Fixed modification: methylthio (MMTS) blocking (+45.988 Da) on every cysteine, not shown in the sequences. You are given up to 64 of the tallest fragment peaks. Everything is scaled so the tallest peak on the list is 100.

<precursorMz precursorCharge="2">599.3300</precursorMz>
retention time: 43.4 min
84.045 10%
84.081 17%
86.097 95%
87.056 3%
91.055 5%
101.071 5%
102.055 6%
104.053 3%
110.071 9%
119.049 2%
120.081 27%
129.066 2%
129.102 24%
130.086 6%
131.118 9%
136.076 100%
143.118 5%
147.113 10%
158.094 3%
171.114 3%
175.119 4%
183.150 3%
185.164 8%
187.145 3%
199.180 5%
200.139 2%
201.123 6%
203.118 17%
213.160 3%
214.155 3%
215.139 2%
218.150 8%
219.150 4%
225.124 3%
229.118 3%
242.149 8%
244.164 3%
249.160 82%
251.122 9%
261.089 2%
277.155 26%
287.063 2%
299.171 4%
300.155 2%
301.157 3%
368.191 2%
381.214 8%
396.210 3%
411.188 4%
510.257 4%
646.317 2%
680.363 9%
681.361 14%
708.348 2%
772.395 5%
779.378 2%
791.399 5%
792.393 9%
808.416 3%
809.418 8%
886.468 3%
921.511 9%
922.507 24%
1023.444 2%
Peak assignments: 147.113 -> y(1) +K, 218.150 -> y(2) +A, 381.214 -> y(3) +Y, 510.257 -> y(4) +E, 680.363 -> y(6) +GI, 808.416 -> y(7) +Q, 921.511 -> y(8) +L, 277.155 -> b(2) +YI, 129.102 -> y(1)-H2O, 130.086 -> y(1)-NH3, 200.139 -> y(2)-H2O, 201.123 -> y(2)-NH3, 791.399 -> y(7)-NH3, 249.160 -> a(2), 143.118 -> internal GI-CO, 171.114 -> internal GI, 214.155 -> internal LQ-CO, 242.149 -> internal LQ, 299.171 -> internal LQG, 300.155 -> internal GIE, 84.045 -> E-H2O immonium, 84.081 -> K-NH3 immonium, 86.097 -> L/I immonium, 101.071 -> Q immonium, 102.055 -> E immonium, 136.076 -> Y immonium
Proposed peptide: YILQGIEYAK (confidence 99%)
PTMs: none | Precursor error: +1.1 ppm | Matched intensity: 68% | Backbone bonds with an ion: 7 of 9 | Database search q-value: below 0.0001 | From protein: Regulator of microtubule dynamics protein 1 (LOC103509011, A0A1S4EBN0) | Order not fixed by the main ion series: Y1-I2, G5-I6

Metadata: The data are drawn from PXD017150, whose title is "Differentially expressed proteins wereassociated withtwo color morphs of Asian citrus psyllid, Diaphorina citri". Origin (species): Diaphorina citri. Digestion of the proteins employed trypsin. Recorded on Q Exactive.